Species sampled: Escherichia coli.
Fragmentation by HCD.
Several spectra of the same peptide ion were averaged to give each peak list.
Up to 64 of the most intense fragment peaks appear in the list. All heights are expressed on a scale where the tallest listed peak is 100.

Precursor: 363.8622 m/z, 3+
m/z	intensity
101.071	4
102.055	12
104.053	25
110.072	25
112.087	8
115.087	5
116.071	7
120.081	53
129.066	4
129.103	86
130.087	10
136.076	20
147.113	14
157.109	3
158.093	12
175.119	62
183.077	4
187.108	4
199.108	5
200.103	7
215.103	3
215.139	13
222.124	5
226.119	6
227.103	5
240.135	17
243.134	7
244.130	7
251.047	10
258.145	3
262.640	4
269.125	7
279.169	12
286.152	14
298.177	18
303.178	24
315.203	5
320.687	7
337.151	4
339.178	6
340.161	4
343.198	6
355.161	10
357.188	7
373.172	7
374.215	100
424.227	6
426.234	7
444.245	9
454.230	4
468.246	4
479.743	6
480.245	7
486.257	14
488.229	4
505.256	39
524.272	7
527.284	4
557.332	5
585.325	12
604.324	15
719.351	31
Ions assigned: 175.119 y1 +R, 303.178 y2 +Q, 374.215 y3 +A, 505.256 y4 +M, 604.324 y5 +V, 719.351 y6 +D, 424.227 y7^2 +K, 243.134 b2 +LE, 486.257 b4 +KD, 585.325 b5 +V, 157.109 y1-H2O, 158.093 y1-NH3, 286.152 y2-NH3, 357.188 y3-NH3, 488.229 y4-NH3, 479.743 y8-H2O^2, 468.246 b4-H2O, 215.139 a2, 557.332 a5, 187.108 DV-CO internal, 200.103 AQ internal, 215.103 DV internal, 240.135 EK-H2O internal, 244.130 KD internal, 258.145 EK internal, 343.198 KDV internal, 355.161 EKD-H2O internal, 373.172 EKD internal, 101.071 immonium Q, 102.055 immonium E, 104.053 immonium M, 112.087 immonium R-NH3, 480.245 y8-H2O^2 iso1
Likeliest peptide: LEKDVMAQR
Certainty: 99%
Formula: C45H80N14O15S
Monoisotopic mass: 1088.5648 Da
Taxon: Escherichia coli
Residues whose order the peaks leave open: L1-E2